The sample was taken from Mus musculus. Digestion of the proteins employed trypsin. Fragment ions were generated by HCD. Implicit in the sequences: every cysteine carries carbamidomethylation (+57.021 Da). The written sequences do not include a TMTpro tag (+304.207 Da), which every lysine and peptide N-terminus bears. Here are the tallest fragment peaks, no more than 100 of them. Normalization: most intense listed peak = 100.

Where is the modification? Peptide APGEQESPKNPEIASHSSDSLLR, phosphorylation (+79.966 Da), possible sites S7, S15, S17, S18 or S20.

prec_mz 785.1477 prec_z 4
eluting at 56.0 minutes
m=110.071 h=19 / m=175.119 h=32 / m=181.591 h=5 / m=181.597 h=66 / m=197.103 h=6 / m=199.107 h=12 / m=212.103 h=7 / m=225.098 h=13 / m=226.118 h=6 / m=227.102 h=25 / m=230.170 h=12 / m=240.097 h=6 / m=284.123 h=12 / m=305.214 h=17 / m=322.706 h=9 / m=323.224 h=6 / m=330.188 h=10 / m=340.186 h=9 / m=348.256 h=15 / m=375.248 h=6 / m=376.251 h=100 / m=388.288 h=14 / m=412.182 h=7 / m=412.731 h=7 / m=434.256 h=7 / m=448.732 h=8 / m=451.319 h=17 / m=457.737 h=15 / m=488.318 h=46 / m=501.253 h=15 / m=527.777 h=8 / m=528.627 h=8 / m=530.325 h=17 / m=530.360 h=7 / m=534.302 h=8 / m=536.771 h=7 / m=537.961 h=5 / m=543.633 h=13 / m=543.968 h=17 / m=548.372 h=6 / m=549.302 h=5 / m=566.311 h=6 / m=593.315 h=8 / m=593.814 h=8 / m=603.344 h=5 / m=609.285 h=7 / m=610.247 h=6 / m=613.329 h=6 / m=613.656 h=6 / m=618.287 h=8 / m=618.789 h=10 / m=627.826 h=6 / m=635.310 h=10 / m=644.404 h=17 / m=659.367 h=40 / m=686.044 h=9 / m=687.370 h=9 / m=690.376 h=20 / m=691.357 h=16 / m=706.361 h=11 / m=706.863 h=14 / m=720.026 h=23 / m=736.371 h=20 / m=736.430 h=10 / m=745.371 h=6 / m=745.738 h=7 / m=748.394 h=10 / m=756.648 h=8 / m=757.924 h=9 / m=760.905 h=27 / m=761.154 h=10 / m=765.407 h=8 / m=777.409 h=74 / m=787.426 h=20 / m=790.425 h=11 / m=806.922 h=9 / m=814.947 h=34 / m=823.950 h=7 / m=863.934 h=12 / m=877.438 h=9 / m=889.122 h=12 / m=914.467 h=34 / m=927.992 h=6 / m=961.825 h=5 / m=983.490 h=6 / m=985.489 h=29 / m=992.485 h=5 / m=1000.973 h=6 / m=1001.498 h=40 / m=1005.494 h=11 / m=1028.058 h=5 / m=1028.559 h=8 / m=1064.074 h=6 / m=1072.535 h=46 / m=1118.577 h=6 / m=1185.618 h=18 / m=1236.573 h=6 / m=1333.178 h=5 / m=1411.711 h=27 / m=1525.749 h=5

y9+ at 1001.498, y10+ at 1072.535 and y13+ at 1411.711: consistent with S7, not with S15. Placement on S7 fits y7+ at 777.409, y9+ at 1001.498 and y10+ at 1072.535; placement on S17 does not. The ions y7+ at 777.409, y9+ at 1001.498 and y10+ at 1072.535 fit S7 and not S18. The site is S7, and the peptide is written APGEQES[Phospho]PKNPEIASHSSDSLLR.

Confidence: 99%
Assigned peaks: imm(H) at 110.071 | y1+ at 175.119 | int. SH-CO at 197.103 | int. PE-CO at 199.107 | int. NP at 212.103 | int. SH at 225.098 | int. PE at 227.102 | int. PGE at 284.123 | cleaved tag at 305.214 | int. PEI at 340.186 | a1+ at 348.256 | b1+ at 376.251 | int. PGEQ at 412.182 | y8-H2O++ at 448.732 | y8++ at 457.737 | y4+ at 488.318 | y9++ at 501.253 | b3+ at 530.325 | int. PK at 530.360 | y10++ at 536.771 | y11++ at 593.315 | y11++ iso1 at 593.814 | y5+ at 603.344 | int. PEIASH at 635.310 | int. PKN at 644.404 | b4+ at 659.367 | y6+ at 690.376 | y13++ at 706.361 | y13++ iso1 at 706.863 | b9-H3PO4++ at 757.924 | y7+ at 777.409 | b5+ at 787.426 | b10-H3PO4++ at 814.947 | b10++ at 863.934 | y8+ at 914.467 | b12-H3PO4++ at 927.992 | y9-H2O+ at 983.490 | b7-H3PO4+ at 985.489 | y9+ at 1001.498 | y16++ at 1028.058 | y16++ iso1 at 1028.559 | y10+ at 1072.535 | y11+ at 1185.618 | y13+ at 1411.711 | y14+ at 1525.749